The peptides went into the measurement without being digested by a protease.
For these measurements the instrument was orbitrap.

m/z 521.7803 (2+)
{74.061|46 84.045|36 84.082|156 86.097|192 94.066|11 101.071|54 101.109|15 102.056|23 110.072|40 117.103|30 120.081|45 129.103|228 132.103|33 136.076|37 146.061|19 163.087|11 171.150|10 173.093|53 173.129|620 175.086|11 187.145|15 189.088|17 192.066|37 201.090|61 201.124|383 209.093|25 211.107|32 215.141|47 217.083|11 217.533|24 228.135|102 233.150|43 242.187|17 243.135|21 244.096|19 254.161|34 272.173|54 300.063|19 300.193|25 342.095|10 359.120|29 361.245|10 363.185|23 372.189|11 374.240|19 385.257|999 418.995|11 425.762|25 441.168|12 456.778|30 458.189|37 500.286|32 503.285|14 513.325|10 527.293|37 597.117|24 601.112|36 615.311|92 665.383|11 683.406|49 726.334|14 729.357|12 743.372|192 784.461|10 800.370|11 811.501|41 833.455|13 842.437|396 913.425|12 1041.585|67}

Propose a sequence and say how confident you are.
TVVQDDPRL 99%

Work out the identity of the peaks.
385.257 y3, 173.129 a2, 842.437 y7, 201.124 b2, 743.372 y6, 86.097 imm L/I, 228.135 int VQ, 615.311 y5, 101.071 imm Q, 74.061 a1, 458.189 int VQDD, 84.045 imm Q-NH3, 254.161 int PR, 132.103 y1, 500.286 y4, 359.120 int QDD, 300.193 b3, 363.185 y6-H2O++, 244.096 int QD, 372.189 y6++

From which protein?
Decapping and exoribonuclease protein (DXO, O77932), residues 341 to 349.

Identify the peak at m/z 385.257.
m/z 385.257 is labelled y3, which refers to the last 3 residues (PRL), charge 1+.

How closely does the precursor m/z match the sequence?
With a calculated m/z of 521.7800, the error comes to +0.5 ppm.